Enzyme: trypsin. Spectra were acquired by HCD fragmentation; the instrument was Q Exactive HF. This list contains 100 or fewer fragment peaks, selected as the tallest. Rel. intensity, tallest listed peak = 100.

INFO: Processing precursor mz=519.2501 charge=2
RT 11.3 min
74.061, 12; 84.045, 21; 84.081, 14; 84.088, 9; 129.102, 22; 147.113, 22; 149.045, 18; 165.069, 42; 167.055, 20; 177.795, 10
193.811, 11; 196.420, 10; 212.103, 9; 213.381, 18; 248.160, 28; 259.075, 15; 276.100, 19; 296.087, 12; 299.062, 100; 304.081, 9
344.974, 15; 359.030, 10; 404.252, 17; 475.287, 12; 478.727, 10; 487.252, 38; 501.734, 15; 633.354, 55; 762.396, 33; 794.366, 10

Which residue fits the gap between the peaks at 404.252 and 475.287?
Between the peaks lies a gap of 71.035, matching alanine (A), for which the residue mass is 71.037.

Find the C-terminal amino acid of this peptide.
That is lysine (K).

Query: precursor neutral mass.
Using (m/z − 1.00728) × 2, the mass is 1036.486 Da.

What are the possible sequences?
  M[+15.9949]QESAAGVTK - high

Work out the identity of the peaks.
74.061,immonium T
84.045,immonium E-H2O
84.081,immonium K-NH3
129.102,y1-H2O+
147.113,y1+
212.103,b2-CH4SO+
248.160,y2+
259.075,b2-NH3+
276.100,b2+
404.252,y4+
475.287,y5+
487.252,precursor-CH4SO++
633.354,y7+
762.396,y8+

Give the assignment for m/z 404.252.
m/z 404.252: y4+, the last 4 residues (GVTK), charge 1+.